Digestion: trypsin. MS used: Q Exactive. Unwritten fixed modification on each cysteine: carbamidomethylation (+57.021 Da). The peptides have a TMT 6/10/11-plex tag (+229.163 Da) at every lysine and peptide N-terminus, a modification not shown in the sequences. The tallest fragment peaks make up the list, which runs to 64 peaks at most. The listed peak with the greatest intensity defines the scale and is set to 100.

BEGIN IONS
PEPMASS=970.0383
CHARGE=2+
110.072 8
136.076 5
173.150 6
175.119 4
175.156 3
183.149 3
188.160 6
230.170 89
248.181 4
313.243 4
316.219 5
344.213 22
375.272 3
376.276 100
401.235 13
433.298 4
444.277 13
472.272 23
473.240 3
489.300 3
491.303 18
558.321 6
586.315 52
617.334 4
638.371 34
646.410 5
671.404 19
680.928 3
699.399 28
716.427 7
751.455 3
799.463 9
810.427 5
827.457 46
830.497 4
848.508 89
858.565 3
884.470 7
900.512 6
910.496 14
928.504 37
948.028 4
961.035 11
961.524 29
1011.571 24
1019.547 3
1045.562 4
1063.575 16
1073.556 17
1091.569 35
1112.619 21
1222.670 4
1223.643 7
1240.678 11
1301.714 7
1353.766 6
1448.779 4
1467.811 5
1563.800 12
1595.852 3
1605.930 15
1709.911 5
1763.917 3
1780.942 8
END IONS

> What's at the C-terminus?
Lysine (K).

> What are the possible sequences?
{"NGANLQTYPIFDK": 0.99}

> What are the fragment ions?
376.276	y1
230.170	tag ion
848.508	y5
586.315	b4
827.457	b6
928.504	b7
1091.569	b8
638.371	y3
961.524	p-NH3++
699.399	b5
1011.571	y6
472.272	b3
344.213	b1
1112.619	y7
671.404	a5
491.303	y2
1073.556	b8-H2O
1063.575	a8
910.496	b7-H2O
444.277	a3
401.235	b2
1563.800	b12
961.035	p-H2O++
1240.678	y8
799.463	a6
1223.643	y8-NH3
1301.714	b10
900.512	a7
558.321	a4
1353.766	y9
810.427	b6-NH3
1467.811	y10
316.219	a1
136.076	imm Y
830.497	y5-H2O
1222.670	y8-H2O
1448.779	b11
1595.852	y12
751.455	y4
473.240	int PIFD